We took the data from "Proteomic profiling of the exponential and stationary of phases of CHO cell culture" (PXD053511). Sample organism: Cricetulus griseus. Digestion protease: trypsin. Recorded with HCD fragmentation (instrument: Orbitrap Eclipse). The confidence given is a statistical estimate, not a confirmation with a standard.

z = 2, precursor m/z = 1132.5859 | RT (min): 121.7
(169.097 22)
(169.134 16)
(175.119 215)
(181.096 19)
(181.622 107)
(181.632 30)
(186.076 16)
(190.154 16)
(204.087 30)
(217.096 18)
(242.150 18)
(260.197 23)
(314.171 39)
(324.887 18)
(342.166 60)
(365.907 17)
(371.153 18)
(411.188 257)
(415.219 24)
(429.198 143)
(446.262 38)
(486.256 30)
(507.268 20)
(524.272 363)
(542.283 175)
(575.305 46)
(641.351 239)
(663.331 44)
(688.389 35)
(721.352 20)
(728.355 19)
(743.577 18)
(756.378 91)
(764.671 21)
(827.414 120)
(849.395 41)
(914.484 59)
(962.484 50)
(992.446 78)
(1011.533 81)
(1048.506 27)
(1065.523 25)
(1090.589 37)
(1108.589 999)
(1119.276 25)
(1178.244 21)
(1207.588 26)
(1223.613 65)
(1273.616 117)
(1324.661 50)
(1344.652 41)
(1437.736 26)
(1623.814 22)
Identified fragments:
| m/z | ion |
|---|---|
| 260.197 | y2 |
| 446.262 | y4 |
| 575.305 | y5 |
| 688.389 | y6 |
| 914.484 | y8 |
| 1011.533 | y9 |
| 1108.589 | y10 |
| 1223.613 | y11 |
| 1324.661 | y12 |
| 1437.736 | y13 |
| 1623.814 | y15 |
| 342.166 | b3 |
| 429.198 | b4 |
| 542.283 | b5 |
| 641.351 | b6 |
| 756.378 | b7 |
| 827.414 | b8 |
| 411.188 | b4-H2O |
| 524.272 | b5-H2O |
| 314.171 | a3 |
| 415.219 | int(SLVD) |
| 663.331 | int(PPPEIE) |
Top hit: [+42.0106]-ADLSLVDALTDPPPEIEGEIK
Estimated probability: 99%
Calculated mass: 2263.1471 Da; Error: +4.5 ppm; Cleavages seen: 15 of 20; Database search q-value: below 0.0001; Measured neutral mass: 2263.157 Da; Residues whose order the peaks leave open: A1-L3, P14-E15, G18-E19, I20-K21